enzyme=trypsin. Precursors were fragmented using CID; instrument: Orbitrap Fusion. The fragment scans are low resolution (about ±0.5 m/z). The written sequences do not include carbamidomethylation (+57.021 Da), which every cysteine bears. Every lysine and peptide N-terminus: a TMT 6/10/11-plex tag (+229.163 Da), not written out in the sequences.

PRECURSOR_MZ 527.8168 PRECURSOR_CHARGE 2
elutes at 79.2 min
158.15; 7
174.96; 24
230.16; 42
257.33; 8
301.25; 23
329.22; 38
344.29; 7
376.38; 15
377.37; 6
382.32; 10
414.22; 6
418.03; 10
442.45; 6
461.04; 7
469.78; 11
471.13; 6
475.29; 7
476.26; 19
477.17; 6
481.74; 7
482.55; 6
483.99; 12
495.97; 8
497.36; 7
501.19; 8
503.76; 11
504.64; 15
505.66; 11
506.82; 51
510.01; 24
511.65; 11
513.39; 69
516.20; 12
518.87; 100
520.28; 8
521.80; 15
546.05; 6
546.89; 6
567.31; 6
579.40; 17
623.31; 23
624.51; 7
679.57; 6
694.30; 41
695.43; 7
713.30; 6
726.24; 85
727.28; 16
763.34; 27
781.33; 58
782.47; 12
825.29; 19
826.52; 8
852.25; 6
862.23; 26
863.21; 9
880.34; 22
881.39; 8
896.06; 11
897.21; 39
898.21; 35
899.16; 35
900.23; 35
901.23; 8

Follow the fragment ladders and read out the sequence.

Precursor neutral mass is 1053.619 Da (m/z 527.8168, charge state 2+).

The y-ion series, read from the C-terminus, with a start of 19.018 (water plus a proton):
y1 174.96: +155.94 = R
y? 579.40: +404.44 = a gap (residues unknown)
y? 726.24: +146.84 = F
Final y -> MH+: 328.39 = V with the terminal +229.16

Starting from a proton (1.007), the b series reads from the N-terminus:
b1 329.22: +328.21 = V with the terminal +229.16
b2 476.26: +147.04 = F
b3 623.31: +147.05 = F
b4 694.30: +70.99 = A
b5 781.33: +87.03 = S
b6 880.34: +99.01 = V
The last b ion falls 156.28 short of MH+ minus water, which corresponds to R

The match is VFFASVR (calculated mass 1053.617 Da).

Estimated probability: 0.99
Peak annotations: 518.87 p-H2O 2+ | 726.24 y6 | 781.33 b5 | 694.30 b4 | 329.22 b1 | 763.34 b5-H2O | 174.96 y1 | 623.31 b3 | 301.25 a1 | 880.34 b6 | 476.26 b2 | 579.40 y5 | 727.28 y6 isotope | 782.47 b5 isotope | 881.39 b6 isotope | 695.43 b4 isotope | 414.22 y4-H2O | 477.17 b2 isotope